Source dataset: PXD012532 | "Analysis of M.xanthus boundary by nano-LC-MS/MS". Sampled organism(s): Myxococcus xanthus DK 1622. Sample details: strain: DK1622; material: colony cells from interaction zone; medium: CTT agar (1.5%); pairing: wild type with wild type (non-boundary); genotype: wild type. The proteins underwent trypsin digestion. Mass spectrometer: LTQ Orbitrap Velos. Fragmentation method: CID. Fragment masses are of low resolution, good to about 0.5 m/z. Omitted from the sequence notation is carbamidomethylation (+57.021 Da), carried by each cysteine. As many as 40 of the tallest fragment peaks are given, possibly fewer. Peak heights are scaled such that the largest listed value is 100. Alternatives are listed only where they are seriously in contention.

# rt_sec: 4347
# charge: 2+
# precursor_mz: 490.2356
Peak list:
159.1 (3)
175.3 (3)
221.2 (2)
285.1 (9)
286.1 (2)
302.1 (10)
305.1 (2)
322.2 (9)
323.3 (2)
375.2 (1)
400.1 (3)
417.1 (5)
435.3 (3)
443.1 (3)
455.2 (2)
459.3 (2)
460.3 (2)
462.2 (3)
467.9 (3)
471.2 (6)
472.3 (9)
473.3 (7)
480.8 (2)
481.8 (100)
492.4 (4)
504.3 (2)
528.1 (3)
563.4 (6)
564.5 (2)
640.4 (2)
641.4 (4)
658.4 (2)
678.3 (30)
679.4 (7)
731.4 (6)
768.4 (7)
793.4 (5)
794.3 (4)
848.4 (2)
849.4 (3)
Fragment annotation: 175.3 y1 +R, 322.2 y2 +F, 435.3 y3 +I, 492.4 y4 +G, 563.4 y5 +A, 678.3 y6 +D, 793.4 y7 +D, 302.1 b2 +WD, 417.1 b3 +D, 285.1 b2-17, 400.1 b3-17, 471.2 b4-17, 460.3 a4, 564.5 y5 isotope, 679.4 y6 isotope
Peptide: WDDAGIFR
Assignment confidence: confident
Mods: none | Monoisotopic mass: 978.4559 Da | Share of listed intensity explained: 38% | Bonds covered: 7 of 7 | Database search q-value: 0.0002 | Protein match: Leucine--tRNA ligase (leuS, Q1D366) | Protein positions: 18-25 | Measured neutral mass: 978.457 Da | Order not shown by the fragments: none